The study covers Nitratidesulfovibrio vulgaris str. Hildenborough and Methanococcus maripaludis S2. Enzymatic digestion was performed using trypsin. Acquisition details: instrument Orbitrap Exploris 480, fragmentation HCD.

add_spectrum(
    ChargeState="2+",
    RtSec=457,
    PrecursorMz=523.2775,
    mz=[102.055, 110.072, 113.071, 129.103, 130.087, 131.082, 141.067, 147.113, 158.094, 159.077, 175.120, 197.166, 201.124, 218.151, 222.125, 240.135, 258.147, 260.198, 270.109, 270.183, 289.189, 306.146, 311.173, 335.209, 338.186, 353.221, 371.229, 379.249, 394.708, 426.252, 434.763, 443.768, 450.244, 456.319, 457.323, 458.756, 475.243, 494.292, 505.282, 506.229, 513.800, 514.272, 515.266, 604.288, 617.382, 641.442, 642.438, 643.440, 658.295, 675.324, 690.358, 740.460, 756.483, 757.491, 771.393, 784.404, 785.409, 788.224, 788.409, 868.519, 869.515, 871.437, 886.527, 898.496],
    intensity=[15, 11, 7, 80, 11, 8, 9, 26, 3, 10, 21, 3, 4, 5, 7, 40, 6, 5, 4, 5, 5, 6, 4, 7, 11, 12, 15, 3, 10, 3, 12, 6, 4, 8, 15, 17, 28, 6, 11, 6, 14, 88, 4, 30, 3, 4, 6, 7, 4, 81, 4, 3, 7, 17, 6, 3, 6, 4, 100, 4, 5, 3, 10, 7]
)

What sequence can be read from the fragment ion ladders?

Precursor: m/z 523.2775; charge: 2+; neutral mass: 1044.540 Da.

y ladder from the C-terminus, baseline water + proton = 19.018:
y1 175.120: +156.102 = R
y2 338.186: +163.066 = Y
y3 475.243: +137.057 = H
y4 604.288: +129.045 = E
y5 675.324: +71.036 = A
y6 788.409: +113.085 = L/I
From the last y ion to the whole peptide (MH+): 257.14 = maybe E + K, or R + T; order not shown

b series (read from the N-terminus; start 1.007, a proton):
b2 258.147: +257.140 = maybe E + K, or R + T; order not shown
b3 371.229: +113.082 = L/I
b ion 871.437: +500.208 = a gap that this step does not resolve
From the last b ion to the whole peptide (MH+, less water): 156.10 = R

Sequence with mass gaps: (257.140 Da)LAEHYR. Leu and Ile weigh the same, so both are written L.

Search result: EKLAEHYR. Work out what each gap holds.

The gap of 257.140 is EK, calculated 257.138.
Calculated mass 1044.535 Da; observed 1044.540 Da.

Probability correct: 99%
Annotated peaks:
- 102.06: a1
- 110.07: Imm-H
- 158.09: y1-NH3
- 175.12: y1
- 240.14: b2-H2O
- 258.15: b2
- 338.19: y2
- 353.22: b3-H2O
- 371.23: b3
- 394.71: y6(2+)
- 450.24: y7-NH3(2+)
- 458.76: y7(2+)
- 475.24: y3
- 514.27: prec-H2O(2+)
- 604.29: y4
- 658.30: y5-NH3
- 675.32: y5
- 690.36: b6-H2O
- 788.41: y6
- 871.44: b7
- 898.50: y7-H2O